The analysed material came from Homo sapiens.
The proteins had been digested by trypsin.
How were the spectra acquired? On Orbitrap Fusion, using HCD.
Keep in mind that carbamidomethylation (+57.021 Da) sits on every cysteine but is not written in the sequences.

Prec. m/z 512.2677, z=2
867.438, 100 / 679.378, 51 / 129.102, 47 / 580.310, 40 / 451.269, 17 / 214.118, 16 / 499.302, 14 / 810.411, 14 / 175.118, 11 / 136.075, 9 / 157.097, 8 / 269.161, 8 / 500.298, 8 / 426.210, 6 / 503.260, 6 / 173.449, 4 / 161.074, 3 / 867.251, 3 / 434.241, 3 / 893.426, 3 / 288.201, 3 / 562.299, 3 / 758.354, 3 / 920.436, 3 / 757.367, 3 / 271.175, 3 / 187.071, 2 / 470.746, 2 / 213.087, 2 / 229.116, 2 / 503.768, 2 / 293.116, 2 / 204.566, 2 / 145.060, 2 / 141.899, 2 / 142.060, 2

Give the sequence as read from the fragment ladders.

Neutral mass 1022.521 Da (precursor m/z 512.2677, 2+).

y series, reading in from the C-terminus, initial value water plus a proton (19.018):
y1 175.118: +156.100 = R
y2 288.201: +113.083 = L/I
y3 451.269: +163.068 = Y
y4 580.310: +129.041 = E
y5 679.378: +99.068 = V
y6 810.411: +131.033 = M
y7 867.438: +57.027 = G
From the last y ion to the intact peptide (MH+): 156.09 = tentatively R, or G + V, order unknown

b fragments, read from the N-terminus, starting with one proton (1.007):
b(n) 157.097: +156.090 = tentatively R, or G + V, order unknown
b(n) 214.118: +57.021 = G

These singly charged ions give only part of the sequence: <gap 156.090>GMVEYLR. L = Leu or Ile.

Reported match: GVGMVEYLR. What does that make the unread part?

The gap of 156.090 is GV, calculated 156.090.
Calculated mass 1022.522 Da; observed 1022.521 Da.

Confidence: 0.99
Marked peaks: a2 at 129.10, imm Y at 136.08, b2 at 157.10, y1 at 175.12, b3 at 214.12, internal-VE at 229.12, y2-NH3 at 271.18, y2 at 288.20, b5-H2O at 426.21, y3-NH3 at 434.24, y3 at 451.27, precursor-H2O²⁺ at 503.26, y4-H2O at 562.30, y4 at 580.31, y5 at 679.38, y6 at 810.41, y7 at 867.44